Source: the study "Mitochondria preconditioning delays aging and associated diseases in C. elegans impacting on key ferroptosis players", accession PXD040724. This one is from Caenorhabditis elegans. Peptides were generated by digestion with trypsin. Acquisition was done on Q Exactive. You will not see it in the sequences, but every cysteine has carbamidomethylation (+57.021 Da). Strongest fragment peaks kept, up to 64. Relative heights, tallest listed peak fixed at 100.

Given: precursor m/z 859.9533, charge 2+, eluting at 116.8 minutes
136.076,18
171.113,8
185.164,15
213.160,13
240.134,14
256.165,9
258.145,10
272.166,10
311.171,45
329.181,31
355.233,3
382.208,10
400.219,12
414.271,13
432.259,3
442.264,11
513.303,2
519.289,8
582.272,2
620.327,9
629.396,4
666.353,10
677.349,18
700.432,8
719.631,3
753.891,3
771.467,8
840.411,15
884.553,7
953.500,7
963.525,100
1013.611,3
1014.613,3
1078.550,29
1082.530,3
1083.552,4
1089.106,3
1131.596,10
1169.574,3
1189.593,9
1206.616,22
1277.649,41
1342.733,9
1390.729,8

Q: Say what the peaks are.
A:
- 432.26: y4
- 519.29: y5 +S
- 666.35: y6 +F
- 963.53: y9 +PSL
- 1078.55: y10 +D
- 1206.62: y11 +Q
- 1277.65: y12 +A
- 1390.73: y13 +I
- 171.11: b2 +GI
- 258.15: b3 +S
- 329.18: b4 +A
- 442.26: b5 +I
- 513.30: b6 +A
- 1189.59: y11-NH3
- 240.13: b3-H2O
- 311.17: b4-H2O
- 414.27: a5
- 256.17: int. AIA

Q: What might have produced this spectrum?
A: GISAIAQDPSLFSGTVR
Probability correct: 99%
Other possibilities: nothing close

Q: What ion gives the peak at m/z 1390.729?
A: Peak m/z 1390.729 -> y13: the last 13 residues (IAQDPSLFSGTVR), charge 1+.

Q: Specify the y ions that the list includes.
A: y4, y5, y6, y9, y10, y11, y12 and y13.